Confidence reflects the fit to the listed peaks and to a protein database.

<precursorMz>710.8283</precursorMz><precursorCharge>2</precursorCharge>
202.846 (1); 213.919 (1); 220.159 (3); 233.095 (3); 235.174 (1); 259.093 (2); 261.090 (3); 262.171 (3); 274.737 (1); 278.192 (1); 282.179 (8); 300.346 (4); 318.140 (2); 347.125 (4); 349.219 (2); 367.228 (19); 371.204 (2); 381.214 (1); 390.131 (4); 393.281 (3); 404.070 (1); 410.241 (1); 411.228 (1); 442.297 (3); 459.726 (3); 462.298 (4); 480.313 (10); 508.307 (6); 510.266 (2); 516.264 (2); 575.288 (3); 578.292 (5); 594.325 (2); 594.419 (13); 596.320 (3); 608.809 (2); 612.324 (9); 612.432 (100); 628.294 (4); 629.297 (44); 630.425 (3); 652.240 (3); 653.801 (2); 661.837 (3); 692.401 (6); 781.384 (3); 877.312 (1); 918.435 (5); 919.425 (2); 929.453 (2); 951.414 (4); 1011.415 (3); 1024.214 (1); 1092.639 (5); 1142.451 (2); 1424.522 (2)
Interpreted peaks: 233.095 [a2] | 261.090 [b2] | 262.171 [y2-NH3] | 390.131 [b3] | 410.241 [y3] | 459.726 [y7^2] | 516.264 [y8^2] | 781.384 [y6] | 918.435 [y7] | 919.425 [y7 isotope] | 1011.415 [b8] | 1142.451 [b9]
Possible sequences:
1. MEELHNQEMQK(+4.03) (confidence 90%)
Modifications: a SILAC label on K11
Molecular formula: C57H89[2H]4N17O21S2
Precursor mass error: -0.3 ppm
Share of listed intensity explained: 10%
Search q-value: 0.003
From protein: Splicing factor, proline- and glutamine-rich (SFPQ, P23246)
Protein positions: 549-559
Species: Homo sapiens
Neutral mass: 1419.642 Da

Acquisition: Source organism: Homo sapiens. Digest: trypsin. What were the spectra measured on? Q Exactive HF-X. The software merged each recognised isotope cluster into one peak at charge 1.